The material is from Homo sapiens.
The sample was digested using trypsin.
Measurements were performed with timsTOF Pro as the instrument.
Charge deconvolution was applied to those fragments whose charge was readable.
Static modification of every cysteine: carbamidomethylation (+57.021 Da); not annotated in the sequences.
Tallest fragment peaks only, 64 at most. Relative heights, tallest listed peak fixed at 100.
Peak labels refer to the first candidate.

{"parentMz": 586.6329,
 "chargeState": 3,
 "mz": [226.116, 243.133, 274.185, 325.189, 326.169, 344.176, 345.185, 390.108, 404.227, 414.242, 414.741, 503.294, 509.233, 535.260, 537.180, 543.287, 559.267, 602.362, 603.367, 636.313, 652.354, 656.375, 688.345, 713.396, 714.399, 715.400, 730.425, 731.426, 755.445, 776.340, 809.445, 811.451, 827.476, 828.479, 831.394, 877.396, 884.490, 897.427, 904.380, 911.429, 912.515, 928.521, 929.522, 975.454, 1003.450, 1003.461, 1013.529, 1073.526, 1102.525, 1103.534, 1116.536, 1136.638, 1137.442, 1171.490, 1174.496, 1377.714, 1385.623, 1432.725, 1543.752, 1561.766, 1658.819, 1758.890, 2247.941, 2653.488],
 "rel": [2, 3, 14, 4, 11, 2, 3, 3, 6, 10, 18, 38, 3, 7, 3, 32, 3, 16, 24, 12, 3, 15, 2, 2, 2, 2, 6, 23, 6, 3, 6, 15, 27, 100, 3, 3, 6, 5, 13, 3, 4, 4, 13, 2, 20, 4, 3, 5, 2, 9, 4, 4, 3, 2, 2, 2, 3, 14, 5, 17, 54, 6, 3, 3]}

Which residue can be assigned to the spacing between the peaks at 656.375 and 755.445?
The two peaks differ by 99.070; this matches valine (V), residue mass 99.068.

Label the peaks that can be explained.
y2 +VR 274.185 | y5 +PGD 543.287 | y6 +L 656.375 | y7 +V 755.445 | y8 +E 884.490 | y9 +E 1013.529 | y13^2 688.345 | y14 +G 1432.725 | y15 +E 1561.766 | y16 +P 1658.819 | b3 +VPE 326.169 | b10 1003.450 | b11 +V 1102.525 | y15-H2O 1543.752 | a10 975.454

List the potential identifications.
VPEGPGAHEEVLPGDVR (0.99)

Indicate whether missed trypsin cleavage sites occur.
It has none.

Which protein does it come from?
Tenascin-X (TNXB, P22105), residues 997 to 1013.

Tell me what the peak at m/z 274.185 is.
Ion y2 is the peak at m/z 274.185: the last 2 residues (VR), charge 1+.